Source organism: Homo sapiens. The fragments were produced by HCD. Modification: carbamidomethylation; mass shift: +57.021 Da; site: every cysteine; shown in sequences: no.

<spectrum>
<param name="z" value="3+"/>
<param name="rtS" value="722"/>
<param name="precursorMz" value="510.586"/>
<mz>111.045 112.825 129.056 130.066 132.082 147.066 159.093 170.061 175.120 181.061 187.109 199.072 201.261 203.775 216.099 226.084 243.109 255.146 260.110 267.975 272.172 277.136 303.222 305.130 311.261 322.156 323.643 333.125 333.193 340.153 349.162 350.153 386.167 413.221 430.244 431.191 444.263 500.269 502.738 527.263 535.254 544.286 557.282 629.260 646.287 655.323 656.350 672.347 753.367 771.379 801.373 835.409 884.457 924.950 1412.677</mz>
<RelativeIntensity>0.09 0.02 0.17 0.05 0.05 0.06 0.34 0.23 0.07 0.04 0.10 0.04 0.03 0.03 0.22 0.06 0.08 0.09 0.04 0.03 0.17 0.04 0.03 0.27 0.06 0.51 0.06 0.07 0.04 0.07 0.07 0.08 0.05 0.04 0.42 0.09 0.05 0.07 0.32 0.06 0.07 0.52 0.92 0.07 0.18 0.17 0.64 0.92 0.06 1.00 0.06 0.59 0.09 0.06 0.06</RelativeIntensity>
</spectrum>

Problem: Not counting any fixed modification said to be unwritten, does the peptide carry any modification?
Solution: No.

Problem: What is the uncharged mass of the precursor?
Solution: 1528.736 Da, where the mass equals 3 times (m/z − 1.00728).

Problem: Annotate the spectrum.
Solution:
| m/z | ion |
|---|---|
| 175.120 | y1 +R |
| 272.172 | y2 +P |
| 557.282 | y5 +GNN |
| 656.350 | y6 +V |
| 771.379 | y7 +D |
| 884.457 | y8 +L |
| 216.099 | b2 +SQ |
| 646.287 | b6 |
| 255.146 | y2-NH3 |
| 753.367 | y7-H2O |
| 199.072 | b2-NH3 |
| 386.167 | b4-H2O |
| 629.260 | b6-NH3 |
| 431.191 | int. QSTN |

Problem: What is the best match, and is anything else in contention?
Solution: SQSTNQLDVGNNPR 99%

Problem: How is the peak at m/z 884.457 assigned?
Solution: The signal at m/z 884.457 is annotated y8: the last 8 residues (LDVGNNPR), charge 1+.

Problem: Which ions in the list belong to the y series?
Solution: y1, y2, y5, y6, y7 and y8.